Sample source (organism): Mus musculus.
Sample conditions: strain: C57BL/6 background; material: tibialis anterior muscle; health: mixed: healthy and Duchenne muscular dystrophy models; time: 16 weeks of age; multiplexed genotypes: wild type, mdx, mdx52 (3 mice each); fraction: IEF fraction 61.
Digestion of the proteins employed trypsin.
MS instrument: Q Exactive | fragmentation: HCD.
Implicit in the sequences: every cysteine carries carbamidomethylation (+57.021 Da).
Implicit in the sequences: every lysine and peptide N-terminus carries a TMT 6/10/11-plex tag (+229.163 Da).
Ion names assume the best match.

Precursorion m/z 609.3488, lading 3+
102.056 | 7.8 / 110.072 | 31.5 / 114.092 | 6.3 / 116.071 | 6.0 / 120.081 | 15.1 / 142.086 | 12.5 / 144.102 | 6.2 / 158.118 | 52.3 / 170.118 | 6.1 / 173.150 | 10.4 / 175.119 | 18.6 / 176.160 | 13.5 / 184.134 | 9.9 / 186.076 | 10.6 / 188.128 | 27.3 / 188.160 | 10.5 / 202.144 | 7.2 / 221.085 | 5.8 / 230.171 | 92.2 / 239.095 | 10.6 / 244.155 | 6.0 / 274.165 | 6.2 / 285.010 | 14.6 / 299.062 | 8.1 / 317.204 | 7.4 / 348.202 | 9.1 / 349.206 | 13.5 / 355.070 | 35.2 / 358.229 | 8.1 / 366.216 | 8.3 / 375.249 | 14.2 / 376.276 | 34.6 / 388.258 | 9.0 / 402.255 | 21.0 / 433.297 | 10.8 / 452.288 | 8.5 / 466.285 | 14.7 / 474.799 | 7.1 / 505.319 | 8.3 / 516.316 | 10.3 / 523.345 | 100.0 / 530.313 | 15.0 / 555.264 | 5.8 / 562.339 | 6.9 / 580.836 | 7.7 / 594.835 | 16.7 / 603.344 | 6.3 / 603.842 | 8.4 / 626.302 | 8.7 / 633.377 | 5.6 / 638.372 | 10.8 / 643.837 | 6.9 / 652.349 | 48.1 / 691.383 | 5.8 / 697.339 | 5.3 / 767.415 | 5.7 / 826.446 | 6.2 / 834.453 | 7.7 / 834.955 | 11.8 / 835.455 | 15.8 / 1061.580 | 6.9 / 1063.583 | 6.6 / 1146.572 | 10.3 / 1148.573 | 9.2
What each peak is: 376.28: y1 +K; 523.35: y2 +F; 638.37: y3 +D; 767.42: y4 +E; 317.20: b1 +S; 402.26: b3^2 +KE; 466.29: b4^2 +Q; 530.31: b5^2 +Q; 594.84: b6^2 +E; 652.35: b7^2 +D; 643.84: b7-NH3^2; 603.34: prec-H2O^3; 102.06: Imm-E; 120.08: Imm-F; 230.17: tag ion
Call: SKEQQEDFK
Posterior probability: 99%
Lower-ranked matches: none in contention
Modifications: only the fixed ones
Molecular formula: C72[13C]12H135N16[15N]3O25
Theoretical neutral mass: 1825.0190 Da
Precursor error: +3.0 ppm
Bond coverage: 7 of 8
Neutral mass: 1825.025 Da
Order taken from the database: K2-E3